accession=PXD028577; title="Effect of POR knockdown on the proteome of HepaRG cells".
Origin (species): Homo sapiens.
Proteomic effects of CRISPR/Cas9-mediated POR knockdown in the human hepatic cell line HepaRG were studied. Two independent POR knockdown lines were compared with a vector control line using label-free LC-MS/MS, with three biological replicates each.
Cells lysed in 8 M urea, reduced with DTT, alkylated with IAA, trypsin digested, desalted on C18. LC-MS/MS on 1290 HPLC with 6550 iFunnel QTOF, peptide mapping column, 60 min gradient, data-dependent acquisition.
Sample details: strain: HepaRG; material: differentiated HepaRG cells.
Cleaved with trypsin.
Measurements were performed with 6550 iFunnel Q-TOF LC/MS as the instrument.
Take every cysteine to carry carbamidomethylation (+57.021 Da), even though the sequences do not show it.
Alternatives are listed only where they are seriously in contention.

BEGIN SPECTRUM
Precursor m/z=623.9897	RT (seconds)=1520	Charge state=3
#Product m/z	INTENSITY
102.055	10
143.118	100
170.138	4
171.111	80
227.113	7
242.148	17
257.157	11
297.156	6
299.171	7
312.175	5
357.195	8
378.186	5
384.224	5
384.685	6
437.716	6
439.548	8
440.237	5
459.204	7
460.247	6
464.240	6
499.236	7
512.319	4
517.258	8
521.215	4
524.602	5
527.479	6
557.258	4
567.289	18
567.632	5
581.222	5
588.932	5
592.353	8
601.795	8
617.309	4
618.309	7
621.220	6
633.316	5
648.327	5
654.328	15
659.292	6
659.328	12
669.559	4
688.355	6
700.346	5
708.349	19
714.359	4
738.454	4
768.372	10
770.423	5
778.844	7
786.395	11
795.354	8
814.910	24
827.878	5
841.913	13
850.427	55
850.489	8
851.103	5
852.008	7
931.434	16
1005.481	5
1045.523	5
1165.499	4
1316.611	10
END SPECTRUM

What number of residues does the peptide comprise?
19 amino acid residues.

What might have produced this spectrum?
1. AVAGGVVNSALYNVDAGHR	99%

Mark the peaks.
ion	m/z
a(2)	143.118
b(2)	171.111
y(17)^2	850.427
y(16)^2	814.910
y(13)^2	708.349
b(3)	242.148
y(8)	931.434
y(6)	654.328
y(17)-17^2	841.913
y(15)^2	786.395
y(7)	768.372
y(12)	1316.611
y(11)^2	601.795
precursor-17^3	618.309
b(4)	299.171
y(7)^2	384.685
y(2)	312.175
y(4)	440.237